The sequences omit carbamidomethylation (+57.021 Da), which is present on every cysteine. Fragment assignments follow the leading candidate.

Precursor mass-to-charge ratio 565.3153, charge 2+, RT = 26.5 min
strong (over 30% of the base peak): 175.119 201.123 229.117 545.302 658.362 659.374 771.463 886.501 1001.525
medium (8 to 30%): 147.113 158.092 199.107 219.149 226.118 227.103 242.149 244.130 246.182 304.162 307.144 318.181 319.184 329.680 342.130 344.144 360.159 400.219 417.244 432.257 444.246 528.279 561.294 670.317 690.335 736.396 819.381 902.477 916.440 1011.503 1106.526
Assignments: 175.119 y1 +R; 304.162 y2 +E; 417.244 y3 +L; 545.302 y4 +Q; 771.463 y6 +II; 886.501 y7 +D; 1001.525 y8 +D; 244.130 b2 +KD; 158.092 y1-NH3; 400.219 y3-NH3; 528.279 y4-NH3; 226.118 b2-H2O; 227.103 b2-NH3; 342.130 b3-NH3; 201.123 internal DI-CO; 229.117 internal DI; 242.149 internal IQ; 344.144 internal DDI
Candidate peptides: {"KDDIIQLER": "very high"}
PTMs: none | Precursor mass error: +1.9 ppm | Intensity explained: 58% | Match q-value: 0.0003 | Source protein: glutamate--tRNA ligase (MMYC01_207273, A0A175VZ50) | Precursor neutral mass: 1128.616 Da

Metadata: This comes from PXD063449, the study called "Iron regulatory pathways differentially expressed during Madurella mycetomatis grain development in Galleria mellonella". Sample source (organism): Madurella mycetomatis. Protease used: trypsin. Spectra were acquired by HCD fragmentation; the instrument was Q Exactive.